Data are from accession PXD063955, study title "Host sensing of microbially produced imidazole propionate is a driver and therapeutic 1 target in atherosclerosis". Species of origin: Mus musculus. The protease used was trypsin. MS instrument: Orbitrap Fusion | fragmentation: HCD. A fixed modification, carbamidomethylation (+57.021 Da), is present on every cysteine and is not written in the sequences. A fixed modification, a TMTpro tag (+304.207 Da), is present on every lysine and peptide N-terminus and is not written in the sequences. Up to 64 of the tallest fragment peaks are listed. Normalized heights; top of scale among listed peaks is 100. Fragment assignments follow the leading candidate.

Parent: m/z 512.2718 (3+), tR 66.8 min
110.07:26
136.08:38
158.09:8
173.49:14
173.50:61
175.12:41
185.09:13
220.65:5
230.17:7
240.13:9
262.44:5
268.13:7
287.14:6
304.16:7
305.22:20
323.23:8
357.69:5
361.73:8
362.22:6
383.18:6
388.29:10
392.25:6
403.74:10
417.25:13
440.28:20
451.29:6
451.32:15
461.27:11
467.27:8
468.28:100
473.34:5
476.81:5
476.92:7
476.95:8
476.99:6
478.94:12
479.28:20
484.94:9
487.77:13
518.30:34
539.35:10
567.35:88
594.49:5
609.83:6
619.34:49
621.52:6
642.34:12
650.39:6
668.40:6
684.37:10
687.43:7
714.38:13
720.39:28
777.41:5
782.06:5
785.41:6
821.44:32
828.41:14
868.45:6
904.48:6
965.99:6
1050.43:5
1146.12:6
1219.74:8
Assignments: 175.12 y1 +R, 304.16 y2 +E, 417.25 y3 +L, 518.30 y4 +T, 619.34 y5 +T, 720.39 y6 +T, 821.44 y7 +T, 468.28 b1 +Y, 567.35 b2 +V, 714.38 b3 +M(ox), 158.09 y1-NH3, 287.14 y2-NH3, 904.48 y8-CH4SO, 650.39 b3-CH4SO, 440.28 a1, 539.35 a2, 136.08 immonium Y, 305.22 intact tag
Suggested sequence: YVM(ox)TTTTLER (probable)
Modifications: oxidation on M3
Calculated mass: 1533.8033 Da
Precursor error: -6.4 ppm
Matched intensity: 54%
From protein: Eukaryotic translation initiation factor 2 subunit 1 (Eif2s1, Q6ZWX6)
Residues: 235-244
Taxon: Mus musculus
Neutral mass: 1533.794 Da